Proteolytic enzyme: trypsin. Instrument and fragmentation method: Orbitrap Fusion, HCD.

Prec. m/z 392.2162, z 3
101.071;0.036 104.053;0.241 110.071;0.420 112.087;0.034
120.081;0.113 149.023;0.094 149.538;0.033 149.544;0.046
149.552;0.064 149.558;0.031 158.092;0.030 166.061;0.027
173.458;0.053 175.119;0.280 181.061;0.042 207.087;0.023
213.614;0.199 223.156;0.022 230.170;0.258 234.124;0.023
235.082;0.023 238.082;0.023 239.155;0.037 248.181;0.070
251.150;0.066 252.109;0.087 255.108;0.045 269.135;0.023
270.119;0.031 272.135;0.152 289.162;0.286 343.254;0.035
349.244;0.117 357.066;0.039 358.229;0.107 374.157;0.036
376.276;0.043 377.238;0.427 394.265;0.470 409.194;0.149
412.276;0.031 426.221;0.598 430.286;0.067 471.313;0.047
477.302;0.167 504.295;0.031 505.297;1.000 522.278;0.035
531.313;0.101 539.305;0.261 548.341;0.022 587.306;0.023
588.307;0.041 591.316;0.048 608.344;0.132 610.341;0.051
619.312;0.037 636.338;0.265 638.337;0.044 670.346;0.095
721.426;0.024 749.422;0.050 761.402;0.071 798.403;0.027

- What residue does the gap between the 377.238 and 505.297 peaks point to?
  Gap of 128.059 observed, consistent with residue mass 128.059 for glutamine (Q).

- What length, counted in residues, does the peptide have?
  Peptide length = 7 residues.

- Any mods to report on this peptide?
  Yes, the following: a TMT 6/10/11-plex tag on the N-terminus.

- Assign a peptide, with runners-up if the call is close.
  (+229.16)-FQMLHNR - high

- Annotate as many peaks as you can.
  175.119: y1
289.162: y2
426.221: y3
213.614: y3++
539.305: y4
670.346: y5
798.403: y6
377.238: b1
505.297: b2
636.338: b3
749.422: b4
158.092: y1-NH3
272.135: y2-NH3
409.194: y3-NH3
522.278: y4-NH3
619.312: b3-NH3
349.244: a1
477.302: a2
608.344: a3
721.426: a4
223.156: LH-CO internal
251.150: LH internal
252.109: HN internal
101.071: imm(Q)
104.053: imm(M)
110.071: imm(H)
112.087: imm(R-NH3)
120.081: imm(F)
230.170: whole tag

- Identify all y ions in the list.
  y1, y2, y3, y4, y5 and y6.

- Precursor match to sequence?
  m/z (calc) = 392.2166; error = -1.0 ppm.